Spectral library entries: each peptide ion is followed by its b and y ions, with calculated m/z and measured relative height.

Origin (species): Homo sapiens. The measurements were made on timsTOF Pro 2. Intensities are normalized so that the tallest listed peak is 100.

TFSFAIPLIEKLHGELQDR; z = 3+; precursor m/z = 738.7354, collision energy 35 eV
#1 (774.431 | 100) y13++
#2 (725.904 | 69) y12++
#3 (983.541 | 68) y17++
#4 (866.491 | 61) y15++
#5 (554.261 | 50) b5
#6 (967.496 | 49) y8
#7 (940.025 | 43) y16++
#8 (548.299 | 39) y9++
#9 (717.353 | 39) y6
#10 (667.345 | 35) b6
#11 (612.820 | 24) y10++
#12 (1224.633 | 24) y10
#13 (830.973 | 23) y14++
#14 (854.411 | 23) y7
#15 (249.123 | 21) b2
#16 (336.155 | 20) b3
#17 (427.709 | 18) y7++
#18 (1337.717 | 18) y11
#19 (484.251 | 18) y8++
#20 (531.289 | 13) y4
#21 (1095.591 | 11) y9
#22 (660.331 | 10) y5
#23 (669.362 | 9) y11++
#24 (1547.854 | 9) y13

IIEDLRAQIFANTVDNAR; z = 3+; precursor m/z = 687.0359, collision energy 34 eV
#1 (860.422 | 100) y8
#2 (574.294 | 98) y5
#3 (794.931 | 91) y14++
#4 (675.342 | 80) y6
#5 (475.226 | 76) y4
#6 (470.267 | 75) b8++
#7 (738.389 | 68) y13++
#8 (973.508 | 67) y17++
#9 (1052.610 | 63) b9
#10 (852.445 | 60) y15++
#11 (916.966 | 60) y16++
#12 (526.809 | 56) b9++
#13 (789.385 | 56) y7
#14 (360.199 | 36) y3
#15 (227.175 | 36) b2
#16 (1199.678 | 33) b10
#17 (635.861 | 26) b11++
#18 (811.467 | 23) b7
#19 (740.430 | 21) b6
#20 (939.526 | 21) b8
#21 (1007.490 | 18) y9
#22 (1270.715 | 17) b11
#23 (356.218 | 13) b3
#24 (584.329 | 10) b5
#25 (471.245 | 8) b4
#26 (1120.575 | 8) y10
#27 (1384.758 | 8) b12

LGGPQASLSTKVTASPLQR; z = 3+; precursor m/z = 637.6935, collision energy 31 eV
#1 (694.399 | 100) y13++
#2 (793.947 | 54) y15++
#3 (650.883 | 49) y12++
#4 (513.314 | 29) y4
#5 (772.431 | 27) y7
#6 (671.383 | 25) y6
#7 (1187.674 | 25) y11
#8 (871.500 | 12) y8

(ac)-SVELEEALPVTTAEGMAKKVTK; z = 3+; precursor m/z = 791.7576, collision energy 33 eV
#1 (358.161 | 100) b3
#2 (471.245 | 90) b4
#3 (1008.556 | 66) y19++
#4 (600.288 | 58) b5
#5 (730.911 | 52) y14++
#6 (887.493 | 35) y17++
#7 (1073.077 | 35) y20++
#8 (952.014 | 30) y18++
#9 (729.330 | 28) b6
#10 (822.971 | 23) y16++
#11 (991.560 | 22) y9
#12 (632.850 | 21) y12++
#13 (674.456 | 21) y6
#14 (229.118 | 16) b2
#15 (913.451 | 16) b8
#16 (787.453 | 14) y15++
#17 (1163.645 | 12) y11
#18 (475.324 | 12) y4
#19 (1264.693 | 11) y12
#20 (347.229 | 10) y3
#21 (800.367 | 9) b7
#22 (1460.814 | 9) y14
#23 (1062.598 | 5) y10
#24 (603.419 | 4) y5
#25 (248.160 | 4) y2

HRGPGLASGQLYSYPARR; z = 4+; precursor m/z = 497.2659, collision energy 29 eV
#1 (375.206 | 100) y6++
#2 (309.677 | 94) b6++
#3 (417.222 | 58) b9++
#4 (684.855 | 57) y12++
#5 (846.944 | 55) y16++
#6 (605.820 | 53) y10++
#7 (769.907 | 53) y14++
#8 (351.189 | 44) b3
#9 (499.310 | 43) y4
#10 (618.347 | 43) b6
#11 (388.712 | 42) b8++
#12 (505.263 | 41) b5
#13 (776.416 | 41) b8
#14 (513.280 | 39) y8++
#15 (577.309 | 39) y9++
#16 (1297.665 | 39) y11
#17 (649.336 | 38) y11++
#18 (294.167 | 37) b2
#19 (456.738 | 37) y7++
#20 (749.405 | 34) y6
#21 (662.373 | 24) y5
#22 (481.252 | 20) b10++

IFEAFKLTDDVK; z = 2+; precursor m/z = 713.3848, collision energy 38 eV
#1 (261.160 | 100) b2
#2 (361.208 | 96) y3
#3 (818.462 | 93) y7
#4 (390.202 | 80) b3
#5 (1180.589 | 57) b10
#6 (246.181 | 40) y2
#7 (461.239 | 39) b4
#8 (1036.567 | 17) y9

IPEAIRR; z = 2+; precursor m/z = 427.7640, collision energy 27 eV
#1 (515.341 | 100) y4
#2 (331.220 | 82) y2
#3 (524.308 | 80) b5
#4 (741.437 | 55) y6
#5 (340.187 | 51) b3
#6 (644.384 | 45) y5
#7 (444.304 | 15) y3

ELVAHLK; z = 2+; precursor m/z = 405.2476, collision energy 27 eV
#1 (468.293 | 100) y4
#2 (550.298 | 26) b5
#3 (260.197 | 25) y2
#4 (567.361 | 24) y5
#5 (397.256 | 20) y3
#6 (680.445 | 5) y6

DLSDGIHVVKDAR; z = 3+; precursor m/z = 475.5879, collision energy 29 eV
#1 (588.346 | 100) y5
#2 (687.415 | 69) y6
#3 (246.156 | 67) y2
#4 (598.823 | 62) y11++
#5 (994.579 | 54) y9
#6 (412.741 | 53) y7++
#7 (824.474 | 35) y7
#8 (489.278 | 32) y4
#9 (361.183 | 30) y3
#10 (497.793 | 23) y9++
#11 (419.209 | 13) b8++
#12 (294.677 | 10) y5++
#13 (590.304 | 9) b11++

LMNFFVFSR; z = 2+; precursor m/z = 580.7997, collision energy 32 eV
#1 (655.356 | 100) y5
#2 (802.425 | 43) y6
#3 (508.288 | 40) y4
#4 (1047.508 | 35) y8
#5 (916.468 | 24) y7
#6 (409.219 | 23) y3
#7 (899.448 | 22) b7
#8 (359.175 | 13) b3
#9 (262.151 | 6) y2

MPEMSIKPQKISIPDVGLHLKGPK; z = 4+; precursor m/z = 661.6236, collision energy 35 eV
#1 (580.843 | 100) y11++
#2 (358.143 | 87) b3
#3 (542.366 | 80) y5
#4 (425.269 | 72) y8++
#5 (340.216 | 58) y6++
#6 (926.489 | 57) b17++
#7 (1063.626 | 53) y10
#8 (429.282 | 47) y4
#9 (948.599 | 47) y9
#10 (849.531 | 36) y8
#11 (679.425 | 31) y6
#12 (637.385 | 30) y12++
#13 (642.346 | 30) b11++
#14 (301.187 | 29) y3
#15 (817.395 | 29) b7
#16 (1360.795 | 28) y13
#17 (474.803 | 27) y9++
#18 (1160.679 | 25) y11
#19 (1051.560 | 24) b19++
#20 (978.094 | 16) y18++
#21 (244.166 | 14) y2
#22 (792.509 | 13) y7
#23 (1601.974 | 12) y15